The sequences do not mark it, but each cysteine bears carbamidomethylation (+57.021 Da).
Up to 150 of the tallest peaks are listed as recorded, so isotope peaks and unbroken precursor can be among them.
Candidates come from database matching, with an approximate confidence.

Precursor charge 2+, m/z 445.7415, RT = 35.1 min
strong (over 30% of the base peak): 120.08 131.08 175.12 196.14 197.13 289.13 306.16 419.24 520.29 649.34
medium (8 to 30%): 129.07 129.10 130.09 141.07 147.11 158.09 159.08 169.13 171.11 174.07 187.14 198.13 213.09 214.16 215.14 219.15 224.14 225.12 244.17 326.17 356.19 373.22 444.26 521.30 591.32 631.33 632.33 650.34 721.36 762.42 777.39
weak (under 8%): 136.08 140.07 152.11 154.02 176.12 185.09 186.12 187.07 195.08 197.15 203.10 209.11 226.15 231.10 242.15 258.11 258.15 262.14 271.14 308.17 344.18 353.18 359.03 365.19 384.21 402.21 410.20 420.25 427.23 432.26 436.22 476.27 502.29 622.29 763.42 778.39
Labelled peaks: y1 +R = 175.12, y2 +M = 306.16, y3 +L = 419.24, y4 +T = 520.29, y5 +E = 649.34, y6 +L = 762.42, b2 +QL = 242.15, y1-NH3 = 158.09, y2-NH3 = 289.13, y3-NH3 = 402.21, y4-H2O = 502.29, y5-H2O = 631.33, b2-H2O = 224.14, b2-NH3 = 225.12, b3-H2O = 353.18, a2 = 214.16, internal TL-CO = 187.14, internal TL-H2O = 197.13, internal ET-CO = 203.10, internal ET-H2O = 213.09, internal TL = 215.14, internal ET = 231.10, internal LET-H2O = 326.17, internal LET = 344.18, y1 13C = 176.12, internal TL-H2O 13C = 198.13, y3 13C = 420.25, y4 13C = 521.30, y5-H2O 13C = 632.33, y5 13C = 650.34, y6 13C = 763.42
Candidate peptides:
  QLETLMR [confident, 99%]
Elemental formula: C37H67N11O12S
Calculated monoisotopic mass: 889.4691 Da
Precursor error: -0.8 ppm
Share of listed intensity explained: 57%
Backbone bonds with an ion: 6 of 6
Source protein: MarR-family transcriptional regulator (emrR, B4EUY8)
Protein positions: 154-160
Organism: Proteus mirabilis
Observed mass: 889.468 Da
Order not shown by the fragments: none

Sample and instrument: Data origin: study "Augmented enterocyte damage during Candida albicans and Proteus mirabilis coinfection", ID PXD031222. The study covers Candida albicans and Proteus mirabilis HI4320. Recorded for this sample: strain: HI4320; medium: KBM cell culture medium; treatment: none (unconditioned medium); time: 5 h. Protease used: trypsin. MS instrument: Q Exactive HF.